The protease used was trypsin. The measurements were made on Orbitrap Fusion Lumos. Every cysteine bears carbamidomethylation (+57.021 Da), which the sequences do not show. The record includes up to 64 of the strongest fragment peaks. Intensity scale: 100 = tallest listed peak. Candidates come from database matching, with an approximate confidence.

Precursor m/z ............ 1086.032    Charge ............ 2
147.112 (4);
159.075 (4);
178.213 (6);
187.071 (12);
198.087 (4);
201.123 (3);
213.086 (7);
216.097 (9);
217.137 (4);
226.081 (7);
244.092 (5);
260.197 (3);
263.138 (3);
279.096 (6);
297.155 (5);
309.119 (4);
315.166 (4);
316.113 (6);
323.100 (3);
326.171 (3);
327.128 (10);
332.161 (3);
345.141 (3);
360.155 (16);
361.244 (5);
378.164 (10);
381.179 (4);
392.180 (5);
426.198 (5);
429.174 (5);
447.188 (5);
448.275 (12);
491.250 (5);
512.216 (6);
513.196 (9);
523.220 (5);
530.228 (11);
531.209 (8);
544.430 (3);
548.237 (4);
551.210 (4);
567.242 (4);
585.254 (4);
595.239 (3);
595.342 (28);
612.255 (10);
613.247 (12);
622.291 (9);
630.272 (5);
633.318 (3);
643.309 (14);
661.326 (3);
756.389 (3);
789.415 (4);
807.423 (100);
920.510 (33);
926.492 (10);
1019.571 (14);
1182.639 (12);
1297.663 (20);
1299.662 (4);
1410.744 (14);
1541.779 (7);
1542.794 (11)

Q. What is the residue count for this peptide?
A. The peptide has 19 residues.

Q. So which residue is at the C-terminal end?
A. Lysine, symbol K.

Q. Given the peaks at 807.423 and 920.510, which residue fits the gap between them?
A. Gap: 113.087 | Match: leucine or isoleucine (L/I) | Residue mass: 113.084

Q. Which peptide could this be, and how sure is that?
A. GEENTVMIDYVLPDFSTIK (near certain)

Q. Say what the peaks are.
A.
y1	147.112
a2	159.075
b2	187.071
internal NT-H2O	198.087
internal TV	201.123
internal PD	213.086
internal NT	216.097
internal EN-H2O	226.081
internal EN	244.092
y2	260.197
internal YV	263.138
internal DY	279.096
internal NTV-H2O	297.155
internal NTV	315.166
b3	316.113
internal LPD	326.171
internal ENT-H2O	327.128
internal TVM	332.161
internal ENT	345.141
internal MID	360.155
y3	361.244
internal DYV	378.164
internal IDY	392.180
internal PDFS	447.188
y4	448.275
internal IDYV	491.250
b5-H2O	513.196
internal MIDY	523.220
internal PDFST	548.237
y5	595.342
b6-H2O	612.255
b6-NH3	613.247
b6	630.272
y7-H2O	789.415
y7	807.423
y8	920.510
y9	1019.571
y10	1182.639
y11	1297.663
y12	1410.744
y13	1541.779
y13 M+1	1542.794

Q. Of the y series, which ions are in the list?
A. y1, y2, y3, y4, y5, y7, y8, y9, y10, y11, y12 and y13.